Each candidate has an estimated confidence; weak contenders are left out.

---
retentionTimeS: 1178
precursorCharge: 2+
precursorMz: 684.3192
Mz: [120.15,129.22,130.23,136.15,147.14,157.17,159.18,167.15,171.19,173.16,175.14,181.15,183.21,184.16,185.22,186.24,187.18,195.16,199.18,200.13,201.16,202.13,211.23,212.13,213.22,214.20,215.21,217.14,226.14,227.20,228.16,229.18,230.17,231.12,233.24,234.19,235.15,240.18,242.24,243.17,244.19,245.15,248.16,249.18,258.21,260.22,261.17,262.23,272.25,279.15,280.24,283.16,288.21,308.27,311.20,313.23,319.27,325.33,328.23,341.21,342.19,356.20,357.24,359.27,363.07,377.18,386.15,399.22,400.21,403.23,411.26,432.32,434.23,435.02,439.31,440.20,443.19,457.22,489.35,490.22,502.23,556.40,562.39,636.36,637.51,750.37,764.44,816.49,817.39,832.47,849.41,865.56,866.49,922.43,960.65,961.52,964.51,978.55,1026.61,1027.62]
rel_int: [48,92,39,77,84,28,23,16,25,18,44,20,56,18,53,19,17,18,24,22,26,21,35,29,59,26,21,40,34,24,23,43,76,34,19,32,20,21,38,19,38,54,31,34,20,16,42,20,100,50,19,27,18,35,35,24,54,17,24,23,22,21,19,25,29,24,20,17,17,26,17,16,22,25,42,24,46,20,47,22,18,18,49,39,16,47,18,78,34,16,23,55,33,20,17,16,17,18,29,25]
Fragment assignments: 147.14 -> y1 +K; 261.17 -> y2 +N; 489.35 -> y4 +DI; 816.49 -> y7 +PDD; 1026.61 -> y9 +PL; 562.39 -> y10^2 +P; 245.15 -> b2 +DE; 342.19 -> b3 +P; 439.31 -> b4 +P; 764.44 -> b7 +LPD; 217.14 -> a2; 411.26 -> a4; 817.39 -> y7 13C
Assignment: DEPPLPDDDINK
Assignment confidence: 0.99
Modifications: none | Molecular formula: C58H90N14O24 | Theoretical neutral mass: 1366.6252 Da | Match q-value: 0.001 | Neutral mass: 1366.624 Da | Order not shown by the fragments: D1-E2, P6-D7, D9-I10

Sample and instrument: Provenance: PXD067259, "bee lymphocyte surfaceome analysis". The biological source of the sample is Apis mellifera. Sample details: material: hemocytes; extract: cell-surface tryptic shaving peptides. For digestion, trypsin was used. Data were collected with HCD fragmentation on Orbitrap Exploris 240. Low-resolution MS/MS; allow 0.5 m/z on fragment masses.